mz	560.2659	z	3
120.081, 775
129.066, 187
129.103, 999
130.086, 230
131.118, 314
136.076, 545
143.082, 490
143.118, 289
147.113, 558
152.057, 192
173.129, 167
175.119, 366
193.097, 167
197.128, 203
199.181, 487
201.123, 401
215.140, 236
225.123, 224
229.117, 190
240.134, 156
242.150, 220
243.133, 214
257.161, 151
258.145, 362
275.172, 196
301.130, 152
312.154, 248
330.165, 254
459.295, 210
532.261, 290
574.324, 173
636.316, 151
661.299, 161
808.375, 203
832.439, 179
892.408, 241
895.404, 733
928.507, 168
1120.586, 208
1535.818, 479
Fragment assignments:
120.081,Imm-F
136.076,Imm-Y
175.119,y1
225.123,b2-NH3
240.134,internal GIS-H2O
242.150,b2
258.145,internal GIS
532.261,y3
661.299,y4
808.375,y5
895.404,y6
Best candidate: LQQEDGISFEYH[+57.0215]R
Confidence: 70%
Alternative assignments: none
Measured neutral mass: 1677.776 Da

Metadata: Sample species: Mus musculus. The sample: strain: NOD; material: pancreatic islets. Proteins were digested with trypsin. Note that the instrument was timsTOF. Where isotope peaks gave a fragment's charge, it was converted to its singly charged m/z.